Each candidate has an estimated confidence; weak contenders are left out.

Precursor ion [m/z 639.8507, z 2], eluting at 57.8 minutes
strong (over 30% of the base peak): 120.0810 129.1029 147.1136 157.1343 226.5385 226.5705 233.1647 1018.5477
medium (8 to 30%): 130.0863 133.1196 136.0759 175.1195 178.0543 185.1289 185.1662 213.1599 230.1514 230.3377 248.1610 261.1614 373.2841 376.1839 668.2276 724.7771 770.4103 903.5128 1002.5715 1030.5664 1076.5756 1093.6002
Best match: FIDENSTVLLK
Estimated confidence: good
PTMs: none | Calculated monoisotopic mass: 1277.6867 Da | Error: +0.1 ppm | Explained intensity: 53% | Residues whose order the peaks leave open: F1-I2, E4-V8
Explained peaks: immonium F at 120.0810, y1-18 at 129.1029, y1-17 at 130.0863, y1 at 147.1136, int. VL-28 at 185.1662, int. VL at 213.1599, a2 at 233.1647, b2 at 261.1614, y3 at 373.2841, b3 at 376.1839, y8 at 903.5128, y9 at 1018.5477

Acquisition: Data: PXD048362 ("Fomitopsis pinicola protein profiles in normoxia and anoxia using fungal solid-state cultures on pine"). The sample under study is from Fomitopsis pinicola. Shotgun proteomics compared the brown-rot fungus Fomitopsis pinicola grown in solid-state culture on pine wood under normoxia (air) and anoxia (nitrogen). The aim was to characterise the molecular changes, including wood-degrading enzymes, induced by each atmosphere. Peptides were produced with trypsin as the protease. Run on Orbitrap Exploris 480.